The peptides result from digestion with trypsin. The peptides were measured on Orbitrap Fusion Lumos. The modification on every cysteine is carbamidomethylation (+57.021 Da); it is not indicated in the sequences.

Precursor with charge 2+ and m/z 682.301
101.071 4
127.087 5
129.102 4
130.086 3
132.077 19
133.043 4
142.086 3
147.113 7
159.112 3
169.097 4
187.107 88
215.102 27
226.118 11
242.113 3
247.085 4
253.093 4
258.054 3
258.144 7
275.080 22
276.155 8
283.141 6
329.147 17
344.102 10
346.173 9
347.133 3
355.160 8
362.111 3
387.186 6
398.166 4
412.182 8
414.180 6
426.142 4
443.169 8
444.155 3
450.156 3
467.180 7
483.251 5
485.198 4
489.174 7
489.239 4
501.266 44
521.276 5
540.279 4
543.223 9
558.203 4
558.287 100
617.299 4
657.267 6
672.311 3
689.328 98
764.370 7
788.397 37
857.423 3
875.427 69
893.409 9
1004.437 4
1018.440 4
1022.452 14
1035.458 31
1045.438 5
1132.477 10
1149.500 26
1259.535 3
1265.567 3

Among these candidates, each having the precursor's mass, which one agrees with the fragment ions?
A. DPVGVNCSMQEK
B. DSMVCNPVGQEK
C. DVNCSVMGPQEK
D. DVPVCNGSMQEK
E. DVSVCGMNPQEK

Best fit: C
Matches among the b and y ions: 2 for A, 2 for B, 12 for C, 4 for D and 5 for E.

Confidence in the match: 99%
Ion assignments: 558.287 y5; 689.328 y6; 187.107 a2; 875.427 y8; 501.266 y4; 788.397 y7; 1035.458 y9; 215.102 b2; 1149.500 y10; 275.080 internal NC; 329.147 b3; 226.118 internal PQ; 1132.477 y10-NH3; 344.102 internal NCS-H2O; 412.182 internal GPQE; 276.155 y2; 355.160 internal PQE; 489.174 b4; 258.144 y2-H2O; 147.113 y1; 414.180 internal MGPQ; 387.186 y3-NH3; 657.267 b6-H2O; 283.141 internal GPQ; 483.251 y4-H2O; 540.279 y5-H2O; 247.085 internal NC-CO; 129.102 y1-H2O; 1018.440 y9-NH3; 101.071 immonium Q; 133.043 immonium C(cam); 130.086 y1-NH3; 857.423 y8-H2O; 362.111 internal NCS